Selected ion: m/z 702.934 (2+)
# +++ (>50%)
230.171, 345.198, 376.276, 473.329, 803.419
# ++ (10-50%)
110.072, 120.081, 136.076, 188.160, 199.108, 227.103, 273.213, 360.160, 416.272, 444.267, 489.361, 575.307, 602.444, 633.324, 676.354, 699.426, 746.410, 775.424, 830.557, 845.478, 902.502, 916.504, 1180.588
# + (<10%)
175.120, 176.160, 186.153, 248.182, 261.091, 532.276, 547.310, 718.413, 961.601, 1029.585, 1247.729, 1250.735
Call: [+229.1629]-DVMEVILK[+229.1629]
Confidence in the match: very high
Elemental formula: C58[13C]8H115N11[15N]2O17S | Species: Mus musculus | Order taken from the database: E4-V5
Peak labels:
376.28: y1
489.36: y2
602.44: y3
830.56: y5
961.60: y6
345.20: b1
444.27: b2
575.31: b3
803.42: b5
916.50: b6
1029.59: b7
416.27: a2
547.31: a3
775.42: a5
261.09: ME internal
360.16: VME internal
230.17: cleaved tag

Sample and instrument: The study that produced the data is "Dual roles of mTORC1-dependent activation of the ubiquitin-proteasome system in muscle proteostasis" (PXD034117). The origin of the sample is Mus musculus. Recorded for this sample: material: skeletal muscle. Enzyme used for proteolysis: trypsin. Data acquired on Q Exactive HF.